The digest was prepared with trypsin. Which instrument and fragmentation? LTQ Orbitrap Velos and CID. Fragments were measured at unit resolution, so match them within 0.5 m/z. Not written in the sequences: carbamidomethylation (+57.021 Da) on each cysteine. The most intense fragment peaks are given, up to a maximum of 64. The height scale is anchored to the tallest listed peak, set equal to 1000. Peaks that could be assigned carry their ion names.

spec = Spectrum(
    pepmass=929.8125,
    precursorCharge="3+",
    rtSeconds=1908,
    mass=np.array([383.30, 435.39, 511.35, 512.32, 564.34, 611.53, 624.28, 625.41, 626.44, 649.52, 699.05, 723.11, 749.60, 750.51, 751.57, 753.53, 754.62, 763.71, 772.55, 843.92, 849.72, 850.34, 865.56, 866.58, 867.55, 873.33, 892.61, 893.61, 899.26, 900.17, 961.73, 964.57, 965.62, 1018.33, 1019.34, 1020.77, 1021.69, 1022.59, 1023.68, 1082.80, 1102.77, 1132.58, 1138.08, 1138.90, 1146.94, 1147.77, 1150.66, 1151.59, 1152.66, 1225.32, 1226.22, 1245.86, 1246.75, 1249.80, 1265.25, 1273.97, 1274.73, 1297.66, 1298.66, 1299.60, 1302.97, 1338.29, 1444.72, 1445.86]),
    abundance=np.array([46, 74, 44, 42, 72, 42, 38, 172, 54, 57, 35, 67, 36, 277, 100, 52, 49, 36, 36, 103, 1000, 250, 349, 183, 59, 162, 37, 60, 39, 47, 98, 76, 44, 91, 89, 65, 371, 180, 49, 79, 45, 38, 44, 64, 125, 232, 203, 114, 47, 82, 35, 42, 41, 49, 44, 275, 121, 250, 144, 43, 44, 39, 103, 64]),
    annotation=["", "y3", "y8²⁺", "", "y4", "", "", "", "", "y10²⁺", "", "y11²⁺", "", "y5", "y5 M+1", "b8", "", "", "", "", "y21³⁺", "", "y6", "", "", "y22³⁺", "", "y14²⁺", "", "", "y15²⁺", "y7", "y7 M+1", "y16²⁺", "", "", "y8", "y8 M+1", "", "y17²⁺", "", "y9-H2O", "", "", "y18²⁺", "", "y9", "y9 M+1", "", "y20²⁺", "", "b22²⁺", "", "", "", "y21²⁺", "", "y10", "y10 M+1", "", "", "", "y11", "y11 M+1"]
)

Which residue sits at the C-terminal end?
Arginine, written R.

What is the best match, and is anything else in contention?
IGAPGVEEIK(+8)NNLFFEGVDWEHIR(+10)
Probability correct: 99%
Alternatives: none

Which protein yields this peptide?
Serine/threonine-protein kinase 38 (Stk38, Q91VJ4), residues 368 to 391.